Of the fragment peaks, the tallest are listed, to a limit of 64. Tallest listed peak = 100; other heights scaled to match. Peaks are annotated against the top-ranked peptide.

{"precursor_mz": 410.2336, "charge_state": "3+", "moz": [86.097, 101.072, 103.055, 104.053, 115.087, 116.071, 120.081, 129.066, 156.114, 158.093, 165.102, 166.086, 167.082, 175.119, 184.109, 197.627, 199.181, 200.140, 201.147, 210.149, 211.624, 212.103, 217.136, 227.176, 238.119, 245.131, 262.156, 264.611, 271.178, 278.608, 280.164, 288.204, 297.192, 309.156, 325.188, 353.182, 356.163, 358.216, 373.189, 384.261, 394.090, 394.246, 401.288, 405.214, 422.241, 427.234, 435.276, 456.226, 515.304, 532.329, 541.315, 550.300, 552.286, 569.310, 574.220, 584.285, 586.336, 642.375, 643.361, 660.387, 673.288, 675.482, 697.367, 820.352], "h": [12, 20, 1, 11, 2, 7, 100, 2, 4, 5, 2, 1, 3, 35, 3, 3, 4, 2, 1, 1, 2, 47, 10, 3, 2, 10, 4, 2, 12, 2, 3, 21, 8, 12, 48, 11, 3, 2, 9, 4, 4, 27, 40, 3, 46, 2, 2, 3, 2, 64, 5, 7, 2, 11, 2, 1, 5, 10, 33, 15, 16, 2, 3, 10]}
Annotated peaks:
175.12	y1 +R
288.20	y2 +L
401.29	y3 +L
201.15	y3(2+)
532.33	y4 +M
660.39	y5 +Q
212.10	b2 +PN
325.19	b3 +I
422.24	b4 +P
569.31	b5 +F
697.37	b6 +Q
158.09	y1-NH3
271.18	y2-NH3
384.26	y3-NH3
515.30	y4-NH3
643.36	y5-NH3
405.21	b4-NH3
552.29	b5-NH3
184.11	a2
297.19	a3
394.25	a4
541.32	a5
199.18	internal LL-CO
217.14	internal PF-CO
227.18	internal LL
245.13	internal PF
358.22	internal IPF
373.19	internal PFQ
86.10	immonium L/I
101.07	immonium Q
104.05	immonium M
120.08	immonium F
Top candidate: PNIPFQMLLR
Probability: 0.99
Alternatives: n/a
Bond coverage: 8 of 9 | From protein: Pyruvate carboxylase (SMACR_05967, A0A8S8ZUM7) | Residues: 608-617 | Neutral mass: 1227.679 Da | Cleavage: one end was not made by the enzyme | Order not fixed by the main ion series: P1-N2

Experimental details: Material from Sordaria macrospora was analysed. Recorded for this sample: material: mycelium; medium: Sordaria Westergaard's medium with 50 nM biotin and 40 mg/L arginine; time: 4 days growth; treatment: biotin boost 10 µM, 30 min; extract: biotin affinity purification (Strep-Tactin). The protease used was trypsin. Instrument | Q Exactive HF. These are deconvoluted peaks, so an ion of higher charge, the precursor included, can appear at its 1+ m/z.